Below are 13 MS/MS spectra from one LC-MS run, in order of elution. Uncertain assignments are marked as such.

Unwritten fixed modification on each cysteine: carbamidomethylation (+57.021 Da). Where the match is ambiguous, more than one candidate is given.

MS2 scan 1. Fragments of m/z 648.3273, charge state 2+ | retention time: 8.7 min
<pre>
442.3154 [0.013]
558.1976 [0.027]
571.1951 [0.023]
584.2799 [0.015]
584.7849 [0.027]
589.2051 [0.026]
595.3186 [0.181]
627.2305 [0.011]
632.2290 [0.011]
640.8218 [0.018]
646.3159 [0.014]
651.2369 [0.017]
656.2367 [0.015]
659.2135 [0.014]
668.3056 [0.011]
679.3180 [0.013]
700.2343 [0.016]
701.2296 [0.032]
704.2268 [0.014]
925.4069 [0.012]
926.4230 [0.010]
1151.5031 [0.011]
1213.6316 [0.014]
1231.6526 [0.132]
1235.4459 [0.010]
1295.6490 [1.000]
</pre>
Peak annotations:
584.2799  y10 2+
679.3180  y6
925.4069  y8
1295.6490  precursor
Call: KKNVM(ox)GGFNER (90%)
PTMs: oxidation on M5; Monoisotopic mass: 1294.6452 Da; From protein: TonB-dependent receptor (CCNA_02048, A0A0H3C9P0); Species: Caulobacter vibrioides; Residues the ladder does not order: K2-N3, V4-M5, G6-R11

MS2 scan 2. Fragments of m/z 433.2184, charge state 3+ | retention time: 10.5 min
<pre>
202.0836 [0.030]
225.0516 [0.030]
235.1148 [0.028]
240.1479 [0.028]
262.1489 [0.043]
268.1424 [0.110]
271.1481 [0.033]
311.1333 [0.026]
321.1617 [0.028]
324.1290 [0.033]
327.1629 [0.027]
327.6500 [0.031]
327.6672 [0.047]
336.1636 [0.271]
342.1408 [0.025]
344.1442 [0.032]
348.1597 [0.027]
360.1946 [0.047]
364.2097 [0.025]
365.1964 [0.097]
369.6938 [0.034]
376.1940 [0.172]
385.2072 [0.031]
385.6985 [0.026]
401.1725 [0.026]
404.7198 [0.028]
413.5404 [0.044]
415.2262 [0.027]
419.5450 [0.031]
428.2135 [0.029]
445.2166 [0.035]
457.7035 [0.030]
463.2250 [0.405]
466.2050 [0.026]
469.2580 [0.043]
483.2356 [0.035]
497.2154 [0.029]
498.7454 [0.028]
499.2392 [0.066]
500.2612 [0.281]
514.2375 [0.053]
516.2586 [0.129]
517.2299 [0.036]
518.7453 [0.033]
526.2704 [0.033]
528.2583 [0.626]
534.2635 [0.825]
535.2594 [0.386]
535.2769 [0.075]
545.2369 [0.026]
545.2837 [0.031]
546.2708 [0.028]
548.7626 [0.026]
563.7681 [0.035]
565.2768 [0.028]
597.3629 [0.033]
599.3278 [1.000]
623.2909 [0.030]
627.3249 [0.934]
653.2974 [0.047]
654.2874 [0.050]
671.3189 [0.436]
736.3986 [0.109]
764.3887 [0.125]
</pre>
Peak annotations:
202.0836  internal-SN
240.1479  a2
262.1489  y2
268.1424  b2
327.1629  y6-H2O 2+
327.6500  y6-NH3 2+
336.1636  y6 2+
348.1597  b3-NH3
360.1946  internal-PYV
365.1964  b3
376.1940  y3
385.6985  y7 2+
445.2166  y4-H2O
463.2250  y4
500.2612  a4
516.2586  y5-H2O
517.2299  y5-NH3
518.7453  b9 2+
528.2583  b4
534.2635  y5
599.3278  a5
627.3249  b5
654.2874  y6-NH3
671.3189  y6
764.3887  b6
Call: (pyro)-QRPYVHASNSR (99%)
PTMs: cyclisation to pyroglutamate on the N-terminus; Monoisotopic mass: 1296.6323 Da; From protein: Uncharacterized protein CC_0911 (CC_0911, P33976); Species: Caulobacter vibrioides; Residues the ladder does not order: Q1-R2, S10-R11

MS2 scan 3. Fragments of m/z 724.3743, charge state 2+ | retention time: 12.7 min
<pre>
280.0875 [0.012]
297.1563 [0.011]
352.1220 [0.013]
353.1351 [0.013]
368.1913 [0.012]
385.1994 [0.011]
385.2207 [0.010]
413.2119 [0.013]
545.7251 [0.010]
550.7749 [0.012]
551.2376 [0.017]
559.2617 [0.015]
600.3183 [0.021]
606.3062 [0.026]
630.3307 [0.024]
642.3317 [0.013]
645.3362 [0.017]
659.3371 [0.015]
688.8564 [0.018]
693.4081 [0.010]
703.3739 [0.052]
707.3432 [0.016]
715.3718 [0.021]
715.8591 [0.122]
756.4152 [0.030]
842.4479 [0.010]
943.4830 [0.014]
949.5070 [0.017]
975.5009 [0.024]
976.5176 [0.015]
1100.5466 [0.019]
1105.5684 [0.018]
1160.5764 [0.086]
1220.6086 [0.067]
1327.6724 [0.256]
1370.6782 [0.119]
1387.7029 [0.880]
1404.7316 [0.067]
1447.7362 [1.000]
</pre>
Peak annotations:
385.2207  y3-NH3
645.3362  y5
715.3718  precursor-H2O 2+
715.8591  precursor-NH3 2+
976.5176  y8
1105.5684  y9
1447.7362  precursor
Call: RWEALFENVQR (70%); alternatively another sequence or form (30%)

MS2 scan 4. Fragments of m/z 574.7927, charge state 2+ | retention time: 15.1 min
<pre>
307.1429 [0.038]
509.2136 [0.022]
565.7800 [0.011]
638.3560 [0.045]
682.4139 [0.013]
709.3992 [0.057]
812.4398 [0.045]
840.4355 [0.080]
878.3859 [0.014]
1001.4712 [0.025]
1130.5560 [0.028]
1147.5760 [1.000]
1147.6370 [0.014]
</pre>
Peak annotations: none
Call: unassigned

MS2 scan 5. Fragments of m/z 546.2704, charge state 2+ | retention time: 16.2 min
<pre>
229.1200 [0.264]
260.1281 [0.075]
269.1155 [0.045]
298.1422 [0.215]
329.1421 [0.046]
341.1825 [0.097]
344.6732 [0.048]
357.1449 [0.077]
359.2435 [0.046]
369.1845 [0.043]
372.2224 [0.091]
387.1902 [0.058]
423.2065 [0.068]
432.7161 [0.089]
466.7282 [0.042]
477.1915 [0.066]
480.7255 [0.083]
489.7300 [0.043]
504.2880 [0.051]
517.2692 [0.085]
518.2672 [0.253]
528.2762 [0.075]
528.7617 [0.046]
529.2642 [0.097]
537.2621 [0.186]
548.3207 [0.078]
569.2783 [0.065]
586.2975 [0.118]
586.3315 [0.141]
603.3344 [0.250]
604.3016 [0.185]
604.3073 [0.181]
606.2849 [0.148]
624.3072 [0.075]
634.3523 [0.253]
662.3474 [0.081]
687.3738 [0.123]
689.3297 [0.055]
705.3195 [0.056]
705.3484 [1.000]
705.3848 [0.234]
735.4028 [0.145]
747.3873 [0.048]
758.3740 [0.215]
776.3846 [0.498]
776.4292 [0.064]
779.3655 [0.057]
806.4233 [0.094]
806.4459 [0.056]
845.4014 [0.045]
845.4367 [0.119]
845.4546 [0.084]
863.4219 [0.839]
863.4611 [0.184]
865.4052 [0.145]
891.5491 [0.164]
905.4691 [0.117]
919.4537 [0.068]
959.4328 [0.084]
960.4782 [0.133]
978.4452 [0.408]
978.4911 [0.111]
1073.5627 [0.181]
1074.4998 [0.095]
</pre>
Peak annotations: none
Call: no reliable match

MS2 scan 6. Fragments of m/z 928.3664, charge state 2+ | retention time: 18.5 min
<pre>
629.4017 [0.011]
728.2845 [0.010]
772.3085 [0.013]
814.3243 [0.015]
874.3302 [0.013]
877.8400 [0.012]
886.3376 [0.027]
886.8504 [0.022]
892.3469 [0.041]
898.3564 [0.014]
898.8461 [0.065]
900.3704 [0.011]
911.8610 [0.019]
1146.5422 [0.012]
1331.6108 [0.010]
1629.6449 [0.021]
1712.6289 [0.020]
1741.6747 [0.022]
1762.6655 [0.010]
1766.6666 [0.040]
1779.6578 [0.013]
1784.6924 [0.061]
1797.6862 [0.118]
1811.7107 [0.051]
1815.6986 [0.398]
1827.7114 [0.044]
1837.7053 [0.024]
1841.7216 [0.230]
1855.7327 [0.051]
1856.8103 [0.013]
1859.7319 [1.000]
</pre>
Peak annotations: none
Call: not identified

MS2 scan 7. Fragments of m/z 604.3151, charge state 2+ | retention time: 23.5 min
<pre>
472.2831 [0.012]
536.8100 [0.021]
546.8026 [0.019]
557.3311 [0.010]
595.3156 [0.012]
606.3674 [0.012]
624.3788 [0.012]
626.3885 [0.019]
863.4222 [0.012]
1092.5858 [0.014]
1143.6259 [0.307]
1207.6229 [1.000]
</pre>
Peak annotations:
546.8026  y9 2+
595.3156  precursor-H2O 2+
626.3885  y6
863.4222  b7
1092.5858  y9
1207.6229  precursor
Call: DM(ox)YRPAIVAR (90%)
PTMs: oxidation on M2; Monoisotopic mass: 1206.6179 Da; From protein: Alpha2 macroglobulin domain-containing extracellular protein (CCNA_03686, A0A0H3CDR9); Species: Caulobacter vibrioides; Residues the ladder does not order: M2-R4, P5-I7, V8-R10

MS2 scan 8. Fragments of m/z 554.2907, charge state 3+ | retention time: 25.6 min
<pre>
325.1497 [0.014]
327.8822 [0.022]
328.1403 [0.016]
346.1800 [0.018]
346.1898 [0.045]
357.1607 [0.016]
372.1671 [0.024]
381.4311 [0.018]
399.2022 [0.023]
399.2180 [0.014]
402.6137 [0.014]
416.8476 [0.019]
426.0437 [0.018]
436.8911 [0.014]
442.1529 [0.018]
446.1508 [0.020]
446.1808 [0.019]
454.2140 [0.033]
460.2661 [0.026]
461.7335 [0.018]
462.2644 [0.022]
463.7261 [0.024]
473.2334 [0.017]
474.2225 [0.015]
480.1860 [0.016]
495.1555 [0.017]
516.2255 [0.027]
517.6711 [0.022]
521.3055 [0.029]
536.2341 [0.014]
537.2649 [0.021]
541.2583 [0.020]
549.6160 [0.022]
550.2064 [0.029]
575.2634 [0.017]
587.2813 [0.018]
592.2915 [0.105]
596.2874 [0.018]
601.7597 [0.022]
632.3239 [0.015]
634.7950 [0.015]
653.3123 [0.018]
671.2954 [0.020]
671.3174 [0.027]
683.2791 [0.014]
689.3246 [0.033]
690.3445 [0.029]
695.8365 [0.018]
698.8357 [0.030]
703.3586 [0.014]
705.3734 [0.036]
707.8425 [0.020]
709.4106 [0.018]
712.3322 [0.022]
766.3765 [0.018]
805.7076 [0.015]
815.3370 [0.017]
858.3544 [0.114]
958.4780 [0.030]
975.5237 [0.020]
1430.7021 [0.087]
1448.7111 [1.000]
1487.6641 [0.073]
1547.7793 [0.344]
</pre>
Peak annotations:
399.2180  b4
473.2334  y4-H2O
474.2225  y4-NH3
575.2634  y5-NH3
592.2915  y5
705.3734  y6
1430.7021  y12-H2O
1448.7111  y12
1547.7793  y13
Call: IVGERWTNLTNTEK (90%)
PTMs: none; Monoisotopic mass: 1659.8580 Da; From protein: TonB-dependent receptor (CCNA_00210, A0A0H3C4Q2); Species: Caulobacter vibrioides; Residues the ladder does not order: G3-E4, R5-N8, T10-K14

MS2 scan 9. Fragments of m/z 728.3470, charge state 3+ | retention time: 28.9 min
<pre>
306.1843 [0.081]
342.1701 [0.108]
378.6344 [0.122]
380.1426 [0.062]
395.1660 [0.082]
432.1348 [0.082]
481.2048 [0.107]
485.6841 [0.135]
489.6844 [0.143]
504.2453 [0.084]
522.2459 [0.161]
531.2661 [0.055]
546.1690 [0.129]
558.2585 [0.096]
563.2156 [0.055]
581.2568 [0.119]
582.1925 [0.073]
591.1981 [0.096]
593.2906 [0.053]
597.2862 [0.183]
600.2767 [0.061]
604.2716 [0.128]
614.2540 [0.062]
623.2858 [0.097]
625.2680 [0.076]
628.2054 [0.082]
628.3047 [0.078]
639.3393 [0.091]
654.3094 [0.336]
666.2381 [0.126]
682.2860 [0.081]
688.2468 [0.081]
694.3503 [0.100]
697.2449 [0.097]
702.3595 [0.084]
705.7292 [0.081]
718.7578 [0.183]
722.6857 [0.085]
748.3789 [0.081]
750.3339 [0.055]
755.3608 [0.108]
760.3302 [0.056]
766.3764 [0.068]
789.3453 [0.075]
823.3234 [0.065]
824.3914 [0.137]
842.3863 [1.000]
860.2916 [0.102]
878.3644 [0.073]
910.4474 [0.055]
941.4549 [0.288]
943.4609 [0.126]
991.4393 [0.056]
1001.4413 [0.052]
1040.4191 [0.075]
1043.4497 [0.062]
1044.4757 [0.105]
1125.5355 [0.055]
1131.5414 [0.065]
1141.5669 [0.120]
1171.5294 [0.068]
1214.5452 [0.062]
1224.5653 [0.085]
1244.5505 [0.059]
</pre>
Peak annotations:
380.1426  internal-TYD
593.2906  b6
597.2862  y5
654.3094  y6
755.3608  y7
842.3863  y8
941.4549  y9
991.4393  y19-NH3 2+
1224.5653  b12-H2O
Call: ALTGSYATYDAQVSTGYETGK (90%)
PTMs: none; Monoisotopic mass: 2182.0066 Da; From protein: TonB-dependent receptor (CCNA_01859, A0A0H3C8C8); Species: Caulobacter vibrioides; Residues the ladder does not order: A1-Y6, A7-Q12, Y17-K21

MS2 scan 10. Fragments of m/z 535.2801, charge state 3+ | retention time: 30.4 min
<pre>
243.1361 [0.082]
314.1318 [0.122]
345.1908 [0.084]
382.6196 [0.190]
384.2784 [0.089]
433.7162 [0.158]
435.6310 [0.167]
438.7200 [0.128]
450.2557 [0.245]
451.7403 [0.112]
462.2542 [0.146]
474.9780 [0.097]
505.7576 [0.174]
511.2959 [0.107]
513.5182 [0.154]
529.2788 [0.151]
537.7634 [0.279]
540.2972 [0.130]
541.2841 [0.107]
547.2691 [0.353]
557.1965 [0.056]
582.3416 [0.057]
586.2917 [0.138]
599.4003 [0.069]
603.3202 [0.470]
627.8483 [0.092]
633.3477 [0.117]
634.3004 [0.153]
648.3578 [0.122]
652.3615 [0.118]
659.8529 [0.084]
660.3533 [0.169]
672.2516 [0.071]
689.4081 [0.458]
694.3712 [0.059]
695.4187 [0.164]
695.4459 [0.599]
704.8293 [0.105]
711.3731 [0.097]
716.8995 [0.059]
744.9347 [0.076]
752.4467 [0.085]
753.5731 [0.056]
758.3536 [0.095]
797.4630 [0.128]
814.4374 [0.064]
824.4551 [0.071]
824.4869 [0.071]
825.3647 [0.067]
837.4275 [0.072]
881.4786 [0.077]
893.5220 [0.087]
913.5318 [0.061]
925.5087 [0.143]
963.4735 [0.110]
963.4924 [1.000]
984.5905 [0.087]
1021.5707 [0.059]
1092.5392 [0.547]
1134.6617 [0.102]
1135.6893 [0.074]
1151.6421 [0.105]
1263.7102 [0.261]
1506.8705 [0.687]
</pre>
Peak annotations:
314.1318  internal-PTD
345.1908  y3-CH4SO
433.7162  y7 2+
529.2788  precursor-H2O 3+
537.7634  y9-H2O 2+
603.3202  y10 2+
633.3477  y5-NH3
659.8529  y11 2+
963.4924  y8
1092.5392  y9
Call: GDLLIEPTDKLSM(ox)R (90%)
PTMs: oxidation on M13; Monoisotopic mass: 1602.8287 Da; From protein: TonB-dependent receptor (CCNA_01042, A0A0H3C705); Species: Caulobacter vibrioides; Residues the ladder does not order: G1-L3, T8-R14

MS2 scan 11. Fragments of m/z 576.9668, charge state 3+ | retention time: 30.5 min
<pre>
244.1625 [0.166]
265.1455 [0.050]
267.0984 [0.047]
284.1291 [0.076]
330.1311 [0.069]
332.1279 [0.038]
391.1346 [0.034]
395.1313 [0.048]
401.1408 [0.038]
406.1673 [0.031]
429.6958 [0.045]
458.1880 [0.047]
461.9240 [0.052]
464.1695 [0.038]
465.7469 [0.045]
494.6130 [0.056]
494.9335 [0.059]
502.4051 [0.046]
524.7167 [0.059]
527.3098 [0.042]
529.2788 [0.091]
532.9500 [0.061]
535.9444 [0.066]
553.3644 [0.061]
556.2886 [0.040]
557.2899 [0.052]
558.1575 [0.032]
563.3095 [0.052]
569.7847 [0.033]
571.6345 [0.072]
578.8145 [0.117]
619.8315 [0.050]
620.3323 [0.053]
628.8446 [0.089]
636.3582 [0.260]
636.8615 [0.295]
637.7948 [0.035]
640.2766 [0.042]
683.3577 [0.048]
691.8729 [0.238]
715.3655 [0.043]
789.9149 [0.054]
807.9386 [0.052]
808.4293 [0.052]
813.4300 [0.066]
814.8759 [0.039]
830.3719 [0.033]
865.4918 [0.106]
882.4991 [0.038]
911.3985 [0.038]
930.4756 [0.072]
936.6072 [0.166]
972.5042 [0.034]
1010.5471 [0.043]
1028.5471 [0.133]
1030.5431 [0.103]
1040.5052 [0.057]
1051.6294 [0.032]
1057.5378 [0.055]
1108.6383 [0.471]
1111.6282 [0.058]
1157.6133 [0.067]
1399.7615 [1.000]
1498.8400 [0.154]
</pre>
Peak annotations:
244.1625  y2
330.1311  b3
458.1880  b4
553.3644  y5
636.3582  y11 2+
636.8615  y11 2+ M+1
691.8729  y12-NH3 2+
936.6072  y8
1051.6294  y9
1108.6383  y10
1399.7615  y12
1498.8400  y13
Call: DDVQYGDNRLPIVPK (99%)
PTMs: none; Monoisotopic mass: 1727.8842 Da; From protein: TonB dependent receptor (CCNA_03615, A0A0H3CDK2); Species: Caulobacter vibrioides; Residues the ladder does not order: N8-L10, P11-V13, P14-K15

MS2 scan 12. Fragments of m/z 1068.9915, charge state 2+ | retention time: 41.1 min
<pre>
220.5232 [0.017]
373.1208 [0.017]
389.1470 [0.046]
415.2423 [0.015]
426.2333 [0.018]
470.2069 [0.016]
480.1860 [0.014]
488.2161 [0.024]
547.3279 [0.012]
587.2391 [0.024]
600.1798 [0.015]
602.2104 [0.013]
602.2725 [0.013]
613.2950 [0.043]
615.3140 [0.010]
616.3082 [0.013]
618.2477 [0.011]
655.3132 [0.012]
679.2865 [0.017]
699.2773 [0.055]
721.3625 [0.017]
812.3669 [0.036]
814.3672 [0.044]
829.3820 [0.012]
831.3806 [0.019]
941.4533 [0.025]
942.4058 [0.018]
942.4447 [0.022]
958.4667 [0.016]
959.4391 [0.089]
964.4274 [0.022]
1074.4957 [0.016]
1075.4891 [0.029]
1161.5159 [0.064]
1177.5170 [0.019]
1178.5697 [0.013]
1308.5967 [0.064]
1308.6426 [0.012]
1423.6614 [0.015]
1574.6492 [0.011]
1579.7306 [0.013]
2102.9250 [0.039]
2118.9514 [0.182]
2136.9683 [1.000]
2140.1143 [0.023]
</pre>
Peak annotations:
389.1470  b3
470.2069  b4-H2O
488.2161  b4
613.2950  y5
699.2773  b6-NH3
812.3669  b7-NH3
829.3820  b7
942.4447  y8-H2O
959.4391  b8-NH3
1074.4957  y9
1161.5159  y10
1177.5170  b10
1308.5967  y11
2136.9683  precursor
Call: QEMVNNIFSNPSYATM(ox)FK (90%)
PTMs: oxidation on M16; Monoisotopic mass: 2135.9656 Da; From protein: Uncharacterized protein (CCNA_00519, A0A0H3C615); Species: Caulobacter vibrioides; Residues the ladder does not order: Q1-M3, N5-I7, P11-Y13, A14-K18

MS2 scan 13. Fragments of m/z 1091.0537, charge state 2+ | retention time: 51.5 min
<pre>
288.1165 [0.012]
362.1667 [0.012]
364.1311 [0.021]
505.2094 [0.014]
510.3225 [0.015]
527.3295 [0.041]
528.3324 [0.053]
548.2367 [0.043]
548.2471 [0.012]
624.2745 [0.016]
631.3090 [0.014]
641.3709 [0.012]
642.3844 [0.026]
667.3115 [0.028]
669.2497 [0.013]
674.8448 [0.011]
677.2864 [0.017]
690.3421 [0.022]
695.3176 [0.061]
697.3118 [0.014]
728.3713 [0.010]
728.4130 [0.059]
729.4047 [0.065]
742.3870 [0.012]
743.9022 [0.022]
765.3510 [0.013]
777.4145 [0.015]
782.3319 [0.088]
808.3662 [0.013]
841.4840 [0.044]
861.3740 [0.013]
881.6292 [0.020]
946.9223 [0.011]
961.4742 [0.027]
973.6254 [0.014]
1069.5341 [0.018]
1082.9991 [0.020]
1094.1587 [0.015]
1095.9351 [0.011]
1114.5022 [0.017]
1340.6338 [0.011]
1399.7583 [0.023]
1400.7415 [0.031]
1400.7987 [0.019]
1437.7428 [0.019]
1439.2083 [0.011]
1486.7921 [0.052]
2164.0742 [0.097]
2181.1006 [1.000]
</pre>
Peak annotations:
288.1165  internal-TDA
527.3295  y5
548.2367  b5
631.3090  b6-CH4SO
641.3709  y6
667.3115  a6
677.2864  b6-H2O
695.3176  b6
728.4130  y7
743.9022  y14 2+
782.3319  b7
841.4840  y8
861.3740  b8-H2O
1340.6338  b12
1399.7583  y13
1486.7921  y14
2181.1006  precursor
Call: M(ox)LTDAFSPSNFLISNPAALR (90%)
PTMs: oxidation on M1; Monoisotopic mass: 2180.0936 Da; From protein: Poly(3-hydroxyalkanoate) polymerase (CCNA_01444, A0A0H3C9D4); Species: Caulobacter vibrioides; Residues the ladder does not order: M1-A5, P8-L12, P16-R20

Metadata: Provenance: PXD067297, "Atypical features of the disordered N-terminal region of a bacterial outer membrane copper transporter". Sample organism: Caulobacter vibrioides NA1000. Sample details: strain: NA1000; medium: PYE. Digestion enzyme: trypsin. The instrument in this experiment was timsTOF Pro.